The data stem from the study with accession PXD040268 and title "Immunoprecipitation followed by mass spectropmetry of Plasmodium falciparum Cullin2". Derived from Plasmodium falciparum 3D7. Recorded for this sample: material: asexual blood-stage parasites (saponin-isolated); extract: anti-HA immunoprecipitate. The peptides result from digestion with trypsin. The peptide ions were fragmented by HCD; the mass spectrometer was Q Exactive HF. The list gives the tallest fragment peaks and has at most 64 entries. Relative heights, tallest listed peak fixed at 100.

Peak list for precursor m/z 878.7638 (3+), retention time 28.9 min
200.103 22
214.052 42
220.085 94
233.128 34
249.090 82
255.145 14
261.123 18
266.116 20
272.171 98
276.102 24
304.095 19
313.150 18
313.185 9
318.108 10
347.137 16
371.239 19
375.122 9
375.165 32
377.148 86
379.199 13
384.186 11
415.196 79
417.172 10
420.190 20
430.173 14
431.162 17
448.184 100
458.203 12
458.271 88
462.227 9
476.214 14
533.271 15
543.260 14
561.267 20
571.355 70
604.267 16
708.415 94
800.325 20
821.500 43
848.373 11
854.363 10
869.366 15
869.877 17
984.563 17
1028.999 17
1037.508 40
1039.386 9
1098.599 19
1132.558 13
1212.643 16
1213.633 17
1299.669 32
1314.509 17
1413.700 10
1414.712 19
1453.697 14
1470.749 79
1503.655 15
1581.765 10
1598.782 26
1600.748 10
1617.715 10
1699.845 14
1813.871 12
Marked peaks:
m/z 272.171: y2 +PR
m/z 371.239: y3 +V
m/z 458.271: y4 +S
m/z 571.355: y5 +L
m/z 708.415: y6 +H
m/z 821.500: y7 +L
m/z 984.563: y8 +Y
m/z 1098.599: y9 +N
m/z 1212.643: y10 +N
m/z 1299.669: y11 +S
m/z 1413.700: y12 +N
m/z 1470.749: y13 +G
m/z 1598.782: y14 +Q
m/z 1699.845: y15 +T
m/z 1813.871: y16 +N
m/z 1037.508: y18++ +PY
m/z 249.090: b2 +TM(+15.99)
m/z 377.148: b3 +Q
m/z 448.184: b4 +A
m/z 561.267: b5 +L
m/z 255.145: y2-NH3
m/z 1453.697: y13-NH3
m/z 1581.765: y14-NH3
m/z 1028.999: y18-NH3++
m/z 313.150: b3-CH4SO
m/z 384.186: b4-CH4SO
m/z 430.173: b4-H2O
m/z 431.162: b4-NH3
m/z 543.260: b5-H2O
m/z 420.190: a4
m/z 533.271: a5
m/z 200.103: QA internal
m/z 233.128: PY-CO internal
m/z 261.123: PY internal
m/z 276.102: M(+15.99)Q internal
m/z 313.185: QAL internal
m/z 347.137: M(+15.99)QA internal
m/z 375.165: PYN internal
m/z 476.214: PYNT internal
m/z 604.267: PYNTQ internal
What it could be:
#1 TM(+15.99)QALPYNTQGNSNNYLHLSVPR	99%
Mods: oxidation on M2; Share of listed intensity explained: 72%; Cleavages seen: 19 of 22; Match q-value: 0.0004; Source protein: Complement C3 (C3, Q2UVX4); Species: Bos taurus; Precursor neutral mass: 2633.270 Da; Residues the ladder does not order: T1-M2, P6-Y7, P22-R23